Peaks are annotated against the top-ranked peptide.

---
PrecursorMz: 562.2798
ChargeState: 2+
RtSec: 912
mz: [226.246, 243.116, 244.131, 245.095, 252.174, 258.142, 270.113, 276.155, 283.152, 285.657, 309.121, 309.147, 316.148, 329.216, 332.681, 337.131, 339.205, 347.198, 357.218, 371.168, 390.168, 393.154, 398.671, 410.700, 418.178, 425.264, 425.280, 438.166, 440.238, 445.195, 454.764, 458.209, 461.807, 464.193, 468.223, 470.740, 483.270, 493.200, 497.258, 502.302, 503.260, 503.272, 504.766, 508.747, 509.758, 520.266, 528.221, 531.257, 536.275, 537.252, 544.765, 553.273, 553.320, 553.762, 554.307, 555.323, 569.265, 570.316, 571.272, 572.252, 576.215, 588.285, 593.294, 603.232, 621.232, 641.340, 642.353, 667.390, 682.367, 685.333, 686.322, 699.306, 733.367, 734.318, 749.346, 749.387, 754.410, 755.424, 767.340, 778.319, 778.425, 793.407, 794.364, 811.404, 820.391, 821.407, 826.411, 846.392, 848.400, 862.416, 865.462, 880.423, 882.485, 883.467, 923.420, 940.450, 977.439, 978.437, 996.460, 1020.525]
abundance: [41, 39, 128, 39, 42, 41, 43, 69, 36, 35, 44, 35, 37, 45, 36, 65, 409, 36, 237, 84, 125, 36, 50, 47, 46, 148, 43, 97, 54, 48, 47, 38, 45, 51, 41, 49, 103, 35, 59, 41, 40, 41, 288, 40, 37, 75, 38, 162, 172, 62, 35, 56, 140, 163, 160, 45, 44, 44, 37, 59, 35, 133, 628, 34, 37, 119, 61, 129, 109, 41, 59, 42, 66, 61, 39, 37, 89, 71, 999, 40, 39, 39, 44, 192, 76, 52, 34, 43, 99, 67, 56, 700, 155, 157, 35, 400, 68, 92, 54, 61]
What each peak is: 244.131 -> b2; 258.142 -> y2-H2O; 276.155 -> y2; 329.216 -> a3; 339.205 -> b3-H2O; 357.218 -> b3; 390.168 -> int(PYE); 504.766 -> y8++; 531.257 -> b4; 536.275 -> y4; 553.273 -> parent-H2O++; 553.762 -> parent-NH3++; 588.285 -> b5; 593.294 -> y5; 685.333 -> b6; 767.340 -> y6; 848.400 -> b7; 862.416 -> y7-H2O; 880.423 -> y7; 977.439 -> b8
Best match: DKLC[+71.0371]GPYEK
Reliability: 99%
Alternatives: n/a
Formula: C49H78N12O16S; Mass error: +6.3 ppm; Explained intensity: 47%; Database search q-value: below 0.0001; Protein's organism: Homo sapiens; Observed mass: 1122.545 Da; Order not fixed by the main ion series: none

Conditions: organism=Homo sapiens. The enzyme used for digestion was trypsin. The instrument in this experiment was timsTOF Pro.